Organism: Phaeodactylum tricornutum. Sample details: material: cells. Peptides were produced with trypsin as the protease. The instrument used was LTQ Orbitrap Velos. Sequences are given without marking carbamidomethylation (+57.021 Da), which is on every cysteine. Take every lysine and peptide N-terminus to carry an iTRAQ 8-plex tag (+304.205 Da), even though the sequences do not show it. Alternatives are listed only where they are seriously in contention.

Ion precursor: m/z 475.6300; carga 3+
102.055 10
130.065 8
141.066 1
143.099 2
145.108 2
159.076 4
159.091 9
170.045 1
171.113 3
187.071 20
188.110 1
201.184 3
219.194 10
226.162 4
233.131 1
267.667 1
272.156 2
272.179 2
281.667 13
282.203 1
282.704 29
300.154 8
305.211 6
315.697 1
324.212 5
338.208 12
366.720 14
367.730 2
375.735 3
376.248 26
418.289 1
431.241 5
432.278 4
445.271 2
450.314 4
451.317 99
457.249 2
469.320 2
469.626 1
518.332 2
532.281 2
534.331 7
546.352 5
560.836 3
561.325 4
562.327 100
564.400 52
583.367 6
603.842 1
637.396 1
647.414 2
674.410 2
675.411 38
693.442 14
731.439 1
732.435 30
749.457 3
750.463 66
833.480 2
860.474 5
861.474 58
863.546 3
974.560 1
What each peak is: 562.327 b(2), 451.317 y(1), 750.463 y(4), 861.474 b(5), 564.400 y(2), 675.411 b(3), 732.435 b(4), 282.704 y(2)++, 376.248 b(1), 187.071 internal GQ(+0.98), 693.442 y(3), 159.091 immonium W, 300.154 internal IGQ(+0.98), 534.331 a(2), 305.211 whole tag, 159.076 internal GQ(+0.98)-CO, 432.278 y(5)++, 226.162 y(1)++, 863.546 y(5), 375.735 y(4)++, 171.113 internal IG, 647.414 a(3), 833.480 a(5), 469.626 parent-H2O+++, 974.560 b(6)
Best candidate: AWIGQ(+0.98)LK 99%
Modified residues: deamidation on Q5
Molecular formula: C53[13C]14H109N15[15N]2O16
Calculated monoisotopic mass: 1423.8649 Da
Precursor error: +2.3 ppm
Cleavages seen: 6 of 6
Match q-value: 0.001
From protein: Flavodoxin-like domain-containing protein (PTTT1_LOCUS35102, A0A8J9X989)
Neutral mass: 1423.868 Da
Order taken from the database: none